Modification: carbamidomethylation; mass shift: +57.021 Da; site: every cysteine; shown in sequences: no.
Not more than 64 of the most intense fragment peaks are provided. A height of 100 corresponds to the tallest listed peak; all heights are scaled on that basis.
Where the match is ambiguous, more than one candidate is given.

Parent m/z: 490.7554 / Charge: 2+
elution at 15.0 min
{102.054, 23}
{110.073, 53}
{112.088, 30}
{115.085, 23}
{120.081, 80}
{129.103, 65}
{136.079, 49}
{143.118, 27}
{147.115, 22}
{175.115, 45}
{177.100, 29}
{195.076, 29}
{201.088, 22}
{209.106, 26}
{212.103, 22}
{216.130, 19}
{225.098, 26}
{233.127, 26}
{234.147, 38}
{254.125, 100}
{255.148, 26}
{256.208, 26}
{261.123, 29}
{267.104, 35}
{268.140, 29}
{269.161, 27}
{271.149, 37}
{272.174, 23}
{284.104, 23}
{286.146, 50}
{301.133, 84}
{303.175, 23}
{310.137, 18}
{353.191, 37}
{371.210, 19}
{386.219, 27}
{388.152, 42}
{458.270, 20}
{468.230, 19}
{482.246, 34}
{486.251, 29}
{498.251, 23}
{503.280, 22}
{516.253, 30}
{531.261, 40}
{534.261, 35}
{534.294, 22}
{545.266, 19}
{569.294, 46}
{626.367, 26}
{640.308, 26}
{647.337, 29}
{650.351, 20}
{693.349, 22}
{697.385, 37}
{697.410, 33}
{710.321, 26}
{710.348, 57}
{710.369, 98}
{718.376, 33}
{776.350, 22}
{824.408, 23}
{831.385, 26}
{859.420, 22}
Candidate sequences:
* RNPQNHSK - 0.80
Peak labels:
- 147.12: y1
- 234.15: y2
- 371.21: y3
- 710.35: y6
- 824.41: y7
- 271.15: b2
- 129.10: y1-H2O
- 353.19: y3-H2O
- 468.23: y4-NH3
- 693.35: y6-NH3
- 254.13: b2-NH3
- 482.25: precursor-NH3^2
- 110.07: imm H
- 112.09: imm R-NH3

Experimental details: Source species: Mus musculus. Recorded for this sample: material: testis; genotype: pAcr-EGFP transgenic; extract: anti-GFP immunoprecipitation. The sample was digested using trypsin. What were the spectra measured on? TripleTOF 5600.